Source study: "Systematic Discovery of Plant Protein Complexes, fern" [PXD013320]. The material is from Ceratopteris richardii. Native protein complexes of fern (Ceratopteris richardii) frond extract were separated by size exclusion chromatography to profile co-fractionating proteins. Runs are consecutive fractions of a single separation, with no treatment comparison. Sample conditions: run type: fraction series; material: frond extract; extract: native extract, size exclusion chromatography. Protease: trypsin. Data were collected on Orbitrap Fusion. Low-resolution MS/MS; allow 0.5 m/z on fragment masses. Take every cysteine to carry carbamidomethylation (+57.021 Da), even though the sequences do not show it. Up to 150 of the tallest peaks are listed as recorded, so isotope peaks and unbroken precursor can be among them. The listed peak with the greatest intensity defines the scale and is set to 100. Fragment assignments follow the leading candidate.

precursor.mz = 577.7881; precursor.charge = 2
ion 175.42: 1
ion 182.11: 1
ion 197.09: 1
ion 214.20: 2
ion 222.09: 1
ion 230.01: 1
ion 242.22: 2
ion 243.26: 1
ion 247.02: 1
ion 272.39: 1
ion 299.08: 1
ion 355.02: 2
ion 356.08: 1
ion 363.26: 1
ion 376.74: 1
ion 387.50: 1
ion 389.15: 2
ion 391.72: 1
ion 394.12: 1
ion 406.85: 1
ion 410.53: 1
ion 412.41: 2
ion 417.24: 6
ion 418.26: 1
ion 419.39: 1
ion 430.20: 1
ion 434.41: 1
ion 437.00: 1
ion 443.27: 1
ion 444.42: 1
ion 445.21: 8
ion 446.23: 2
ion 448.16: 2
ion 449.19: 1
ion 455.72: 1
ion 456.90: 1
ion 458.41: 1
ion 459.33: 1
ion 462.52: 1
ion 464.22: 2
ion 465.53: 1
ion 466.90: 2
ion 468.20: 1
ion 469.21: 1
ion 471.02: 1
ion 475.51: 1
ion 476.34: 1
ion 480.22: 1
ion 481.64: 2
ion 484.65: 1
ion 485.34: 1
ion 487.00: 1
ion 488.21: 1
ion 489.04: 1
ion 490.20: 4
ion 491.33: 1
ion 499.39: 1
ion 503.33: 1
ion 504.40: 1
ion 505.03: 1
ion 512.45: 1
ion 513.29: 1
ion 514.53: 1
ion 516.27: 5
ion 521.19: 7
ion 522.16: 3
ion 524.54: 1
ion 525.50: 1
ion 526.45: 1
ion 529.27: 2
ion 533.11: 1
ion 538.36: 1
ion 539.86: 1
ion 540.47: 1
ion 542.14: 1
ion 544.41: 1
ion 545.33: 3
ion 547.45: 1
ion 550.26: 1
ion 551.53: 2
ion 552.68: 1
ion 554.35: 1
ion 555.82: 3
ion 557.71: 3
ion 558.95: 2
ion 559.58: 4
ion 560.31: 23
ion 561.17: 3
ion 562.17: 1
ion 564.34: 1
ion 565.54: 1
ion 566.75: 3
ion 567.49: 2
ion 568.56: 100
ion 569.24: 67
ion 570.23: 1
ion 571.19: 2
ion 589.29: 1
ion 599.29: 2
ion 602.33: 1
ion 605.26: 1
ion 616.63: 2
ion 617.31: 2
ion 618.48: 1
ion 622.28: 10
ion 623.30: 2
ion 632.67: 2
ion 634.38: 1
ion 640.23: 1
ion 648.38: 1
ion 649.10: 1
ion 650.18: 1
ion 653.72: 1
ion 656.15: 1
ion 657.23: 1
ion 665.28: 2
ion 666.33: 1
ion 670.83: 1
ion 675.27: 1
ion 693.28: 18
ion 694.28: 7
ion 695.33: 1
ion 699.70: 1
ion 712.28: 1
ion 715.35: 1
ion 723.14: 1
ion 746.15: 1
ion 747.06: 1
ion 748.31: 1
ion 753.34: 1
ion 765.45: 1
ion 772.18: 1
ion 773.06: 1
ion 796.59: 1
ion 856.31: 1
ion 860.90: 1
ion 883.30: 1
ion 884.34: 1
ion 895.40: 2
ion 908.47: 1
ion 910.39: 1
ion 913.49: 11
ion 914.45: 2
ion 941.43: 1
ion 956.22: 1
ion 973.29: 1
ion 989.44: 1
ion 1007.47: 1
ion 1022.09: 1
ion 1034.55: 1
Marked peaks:
m/z 464.22: y4
m/z 521.19: y5
m/z 622.28: y6
m/z 693.28: y7
m/z 913.49: y9
m/z 445.21: b4-17
m/z 516.27: b5-17
m/z 568.56: p-18^2
m/z 522.16: y5 M+1
m/z 623.30: y6 M+1
m/z 694.28: y7 M+1
m/z 914.45: y9 M+1
Assignment: QIGYATGTSEK - firm
Modifications: none
Explained intensity: 42%
Source protein: Carbamoyl phosphate synthase arginine-specific large chain, chloroplastic (KP509_04G106800, A0A8T2V0C5)
Protein positions: 628-638
Precursor neutral mass: 1153.562 Da
Residues whose order the peaks leave open: Q1-I2, G3-Y4, T8-K11